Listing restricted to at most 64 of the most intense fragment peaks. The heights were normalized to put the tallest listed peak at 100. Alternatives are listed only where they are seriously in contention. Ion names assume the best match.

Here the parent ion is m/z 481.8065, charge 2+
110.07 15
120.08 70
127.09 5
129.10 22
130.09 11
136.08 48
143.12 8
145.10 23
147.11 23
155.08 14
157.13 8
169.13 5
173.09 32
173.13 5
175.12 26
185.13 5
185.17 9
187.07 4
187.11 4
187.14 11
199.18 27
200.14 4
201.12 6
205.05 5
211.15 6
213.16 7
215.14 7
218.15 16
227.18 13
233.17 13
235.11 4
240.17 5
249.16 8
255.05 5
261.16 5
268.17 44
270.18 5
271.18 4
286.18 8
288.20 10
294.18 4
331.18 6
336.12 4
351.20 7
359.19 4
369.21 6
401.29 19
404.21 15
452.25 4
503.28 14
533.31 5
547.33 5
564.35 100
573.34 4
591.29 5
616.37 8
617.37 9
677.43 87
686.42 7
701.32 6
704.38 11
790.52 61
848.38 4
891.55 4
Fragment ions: y1 +R (175.12), y2 +L (288.20), y3 +L (401.29), y4 +Y (564.35), y5 +L (677.43), y6 +L (790.52), b2 +AT (173.09), b3 +L (286.18), y2-NH3 (271.18), y4-NH3 (547.33), b2-H2O (155.08), b3-H2O (268.17), a2 (145.10), TL-CO internal (187.14), LL-CO internal (199.18), TL internal (215.14), LL internal (227.18), imm. Y (136.08)
Assignment: ATLLYLLR (confident, 99%)
Mods: none | Molecular formula: C46H79N11O11 | Bonds covered: 6 of 7 | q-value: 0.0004

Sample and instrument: The sample was prepared from Rattus norvegicus. Sample details: strain: BXH6 recombinant inbred; material: liver; genotype: wild type. The sample was digested using trypsin. Measured on Orbitrap Exploris 480 (HCD).